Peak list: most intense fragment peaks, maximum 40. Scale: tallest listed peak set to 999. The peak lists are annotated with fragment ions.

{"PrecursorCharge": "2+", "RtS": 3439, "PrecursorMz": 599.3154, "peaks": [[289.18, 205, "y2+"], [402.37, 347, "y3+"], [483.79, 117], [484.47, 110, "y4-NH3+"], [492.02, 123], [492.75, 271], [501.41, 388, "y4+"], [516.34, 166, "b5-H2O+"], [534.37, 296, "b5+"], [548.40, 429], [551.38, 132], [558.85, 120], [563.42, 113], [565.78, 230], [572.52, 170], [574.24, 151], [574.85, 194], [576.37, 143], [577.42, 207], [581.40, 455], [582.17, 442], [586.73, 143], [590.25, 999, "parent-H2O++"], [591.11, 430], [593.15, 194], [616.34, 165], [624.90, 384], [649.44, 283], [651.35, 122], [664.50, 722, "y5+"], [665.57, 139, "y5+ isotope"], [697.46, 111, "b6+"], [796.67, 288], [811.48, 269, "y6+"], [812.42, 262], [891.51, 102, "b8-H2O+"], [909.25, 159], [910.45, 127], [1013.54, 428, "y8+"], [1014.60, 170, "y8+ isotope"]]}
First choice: LADSFYVLNR
Conf.: firm
Mods: none | Formula: C55H84N14O16 | Theoretical neutral mass: 1196.6190 Da | Precursor error: -2.3 ppm | Explained intensity: 43% | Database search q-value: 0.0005 | Source protein: RNA polymerase, alpha chain C terminal domain (SAMN02745229_01206, A0A1M5X0D8) | Residues: 501-510 | Measured neutral mass: 1196.616 Da | Order not shown by the fragments: L1-A2, D3-S4, N9-R10

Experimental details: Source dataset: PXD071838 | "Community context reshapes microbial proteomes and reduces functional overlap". The enzyme used for digestion was trypsin. Acquired with CID fragmentation. Fragment tolerance: 0.5 m/z.